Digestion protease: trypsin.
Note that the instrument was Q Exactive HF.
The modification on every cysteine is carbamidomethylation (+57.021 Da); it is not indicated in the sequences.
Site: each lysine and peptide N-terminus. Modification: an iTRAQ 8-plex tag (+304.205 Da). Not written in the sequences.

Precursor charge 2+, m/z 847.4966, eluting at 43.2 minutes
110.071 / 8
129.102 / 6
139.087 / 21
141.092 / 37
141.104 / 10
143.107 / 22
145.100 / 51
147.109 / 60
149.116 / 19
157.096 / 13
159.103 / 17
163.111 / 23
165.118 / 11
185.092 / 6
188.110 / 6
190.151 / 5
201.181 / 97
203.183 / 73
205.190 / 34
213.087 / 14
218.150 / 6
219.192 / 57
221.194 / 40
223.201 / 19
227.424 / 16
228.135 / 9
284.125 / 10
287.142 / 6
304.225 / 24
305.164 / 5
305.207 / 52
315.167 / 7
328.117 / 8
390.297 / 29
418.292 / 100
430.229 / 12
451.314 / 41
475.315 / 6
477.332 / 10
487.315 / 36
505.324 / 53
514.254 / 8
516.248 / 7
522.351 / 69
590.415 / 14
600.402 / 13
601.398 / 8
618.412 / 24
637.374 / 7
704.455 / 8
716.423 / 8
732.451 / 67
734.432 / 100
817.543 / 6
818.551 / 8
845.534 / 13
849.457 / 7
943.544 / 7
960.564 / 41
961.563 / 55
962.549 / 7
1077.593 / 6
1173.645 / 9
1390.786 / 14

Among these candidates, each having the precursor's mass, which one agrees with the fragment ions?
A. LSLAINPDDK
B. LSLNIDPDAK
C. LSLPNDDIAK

(B)
Compare the matched b and y ions: 4 for A, 12 for B and 5 for C.

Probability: 99%
What each peak is: 185.09: DP-CO internal, 213.09: DP internal, 284.13: PDA internal, 315.17: SLN internal, 390.30: a1, 418.29: b1, 451.31: y1, 477.33: a2, 487.32: b2-H2O, 505.32: b2, 522.35: y2, 590.42: a3, 600.40: b3-H2O, 618.41: b3, 637.37: y3, 704.46: a4, 716.42: y4-H2O, 732.45: b4, 734.43: y4, 817.54: a5, 845.53: b5, 849.46: y5, 943.54: b6-NH3, 960.56: b6, 962.55: y6